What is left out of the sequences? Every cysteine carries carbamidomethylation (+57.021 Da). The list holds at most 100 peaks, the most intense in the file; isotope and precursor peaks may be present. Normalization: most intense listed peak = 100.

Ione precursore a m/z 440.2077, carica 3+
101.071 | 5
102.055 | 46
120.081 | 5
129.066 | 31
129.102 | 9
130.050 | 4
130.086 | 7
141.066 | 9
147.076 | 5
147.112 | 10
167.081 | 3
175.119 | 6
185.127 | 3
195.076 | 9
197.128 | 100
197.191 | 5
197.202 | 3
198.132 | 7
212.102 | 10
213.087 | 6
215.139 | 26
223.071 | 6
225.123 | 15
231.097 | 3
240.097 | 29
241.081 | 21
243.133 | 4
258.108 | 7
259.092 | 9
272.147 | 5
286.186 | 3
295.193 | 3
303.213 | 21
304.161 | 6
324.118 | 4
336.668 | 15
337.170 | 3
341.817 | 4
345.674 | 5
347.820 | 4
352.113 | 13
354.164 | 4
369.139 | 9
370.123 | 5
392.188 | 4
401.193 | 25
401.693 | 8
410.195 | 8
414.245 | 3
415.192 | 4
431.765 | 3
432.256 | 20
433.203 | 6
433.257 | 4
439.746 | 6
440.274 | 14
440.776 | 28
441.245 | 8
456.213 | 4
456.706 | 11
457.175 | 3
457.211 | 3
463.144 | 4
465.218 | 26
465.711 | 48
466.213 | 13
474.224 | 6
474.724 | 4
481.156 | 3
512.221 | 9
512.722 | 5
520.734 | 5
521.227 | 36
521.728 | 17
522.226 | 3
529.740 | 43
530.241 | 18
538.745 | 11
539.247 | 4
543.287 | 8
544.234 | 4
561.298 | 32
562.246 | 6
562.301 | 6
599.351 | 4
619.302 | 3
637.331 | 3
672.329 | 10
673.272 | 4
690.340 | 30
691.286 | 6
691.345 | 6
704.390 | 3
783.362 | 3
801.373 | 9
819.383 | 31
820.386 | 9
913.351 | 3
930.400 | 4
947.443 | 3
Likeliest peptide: ELEQEEEERK
Confidence: 99%
Calculated mass: 1317.6048 Da
Mass error: -2.7 ppm
Neutral mass: 1317.601 Da
Ion assignments: y1 at 147.112, y2 at 303.213, y3 at 432.256, y4 at 561.298, y5 at 690.340, y5 2+ at 345.674, y6 at 819.383, y6 2+ at 410.195, y7 at 947.443, y7 2+ at 474.224, y8 2+ at 538.745, b2 at 243.133, y1-H2O at 129.102, y1-NH3 at 130.086, y2-NH3 at 286.186, y3-H2O at 414.245, y4-H2O at 543.287, y4-H2O 2+ at 272.147, y5-H2O at 672.329, y5-H2O 2+ at 336.668, y6-H2O at 801.373, y6-H2O 2+ at 401.193, y7-H2O 2+ at 465.218, y7-NH3 2+ at 465.711, y8-H2O 2+ at 529.740, b2-H2O at 225.123, b3-H2O at 354.164, a1 at 102.055, a2 at 215.139, int. EE-CO at 231.097, int. EQ-H2O at 240.097, int. EE-H2O at 241.081, int. EQ at 258.108, int. EE at 259.092, int. EER at 415.192, int. EEER at 544.234, Imm-Q at 101.071, y5-H2O 2+ isotope at 337.170, y6-H2O 2+ isotope at 401.693, y3 isotope at 433.257, y7-NH3 2+ isotope at 466.213, y7 2+ isotope at 474.724, y8-H2O 2+ isotope at 530.241, y8 2+ isotope at 539.247, y4 isotope at 562.301, y5 isotope at 691.345, y6 isotope at 820.386

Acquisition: The material is from Homo sapiens. Experimental condition: strain: HEK293; material: cells; extract: total proteome; method: SILAC labelling; fraction: 04. Digestion enzyme: trypsin. The data were collected using HCD fragmentation.